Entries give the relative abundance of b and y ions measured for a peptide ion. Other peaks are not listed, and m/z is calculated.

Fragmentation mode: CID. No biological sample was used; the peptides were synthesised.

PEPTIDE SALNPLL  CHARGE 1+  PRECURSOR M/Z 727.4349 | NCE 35
245.1860[4] [y2]
272.1605[3] [b3]
342.2387[100] [y3]
386.2034[27] [b4]
456.2816[34] [y4]
483.2562[14] [b5]
569.3657[17] [y5]
596.3402[85] [b6]
640.4028[2] [y6]

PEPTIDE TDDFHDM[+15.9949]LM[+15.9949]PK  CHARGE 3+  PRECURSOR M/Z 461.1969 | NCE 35
217.0819[10] [b2]
244.1656[2] [y2]
332.1089[3] [b3]
383.6773[2] [y6++]
439.6529[15] [b7++]
452.2068[9] [y7++]
504.2850[2] [y4]
525.7410[13] [y8++]
583.2545[100] [y9++]
618.2390[2] [b10++]
640.7679[35] [y10++]
766.3474[1] [y6]

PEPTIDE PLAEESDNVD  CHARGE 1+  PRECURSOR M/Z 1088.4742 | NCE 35
411.2238[4] [b4]
540.2664[11] [b5]
627.2985[4] [b6]
678.2577[3] [y6]
742.3254[26] [b7]
807.3003[2] [y7]
856.3683[17] [b8]
878.3374[2] [y8]
955.4367[100] [b9]

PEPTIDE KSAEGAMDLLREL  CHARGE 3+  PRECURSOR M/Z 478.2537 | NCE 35
261.1445[4] [y2]
265.6685[5] [y4++]
322.2105[14] [y5++]
338.1602[5] [b7++]
379.7240[14] [y6++]
395.6736[15] [b8++]
416.2140[7] [b4]
417.2456[51] [y3]
445.2442[11] [y7++]
452.2157[60] [b9++]
508.7577[26] [b10++]
530.3297[85] [y4]
544.2725[17] [b6]
586.8082[35] [b11++]
643.4138[14] [y5]
651.3295[100] [b12++]
652.8294[25] [y12++]
675.3130[11] [b7]
758.4407[12] [y6]
790.3400[23] [b8]
889.4811[3] [y7]
903.4241[8] [b9]

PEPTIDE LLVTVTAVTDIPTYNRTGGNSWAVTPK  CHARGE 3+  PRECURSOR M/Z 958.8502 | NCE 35
427.2915[2] [b4]
480.2509[2] [y9++]
508.7616[8] [y10++]
526.3599[4] [b5]
627.4076[3] [b6]
637.3360[3] [y12++]
694.3575[3] [y13++]
698.4447[5] [b7]
775.8892[2] [y14++]
797.5131[4] [b8]
826.4130[2] [y15++]
874.9394[61] [y16++]
898.5608[4] [b9]
931.4814[30] [y17++]
988.9949[44] [y18++]
1013.5878[6] [b10]
1039.5187[70] [y19++]
1089.0529[65] [y20++]
1117.5636[1] [y11]
1124.5715[36] [y21++]
1126.6718[7] [b11]
1175.0953[100] [y22++]
1216.1344[2] [b23++]
1224.6295[14] [y23++]
1265.6687[3] [b24++]
1275.1533[25] [y24++]
1316.1925[3] [b25++]
1324.7722[11] [b13]

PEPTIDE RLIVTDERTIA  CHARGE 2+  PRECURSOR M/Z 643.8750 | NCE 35
270.1924[3] [b2]
304.1867[1] [y3]
403.2061[1] [y7++]
452.7404[1] [y8++]
460.2878[9] [y4]
482.3449[2] [b4]
492.2853[9] [b8++]
509.2824[1] [y9++]
542.8091[9] [b9++]
565.8244[2] [y10++]
583.3926[2] [b5]
589.3304[79] [y5]
599.3511[29] [b10++]
698.4196[100] [b6]
704.3574[2] [y6]
805.4050[5] [y7]
827.4622[6] [b7]
904.4734[6] [y8]
1017.5575[10] [y9]
1084.6110[1] [b9]

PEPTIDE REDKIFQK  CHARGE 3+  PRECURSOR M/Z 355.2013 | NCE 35
147.1128[13] [y1]
268.1656[45] [y4++]
275.1714[10] [y2]
286.1510[42] [b2]
321.6821[52] [b5++]
332.2130[35] [y5++]
389.7265[45] [y6++]
395.2163[10] [b6++]
401.1779[45] [b3]
422.2398[100] [y3]
459.2456[19] [b7++]
529.2729[61] [b4]
535.3239[32] [y4]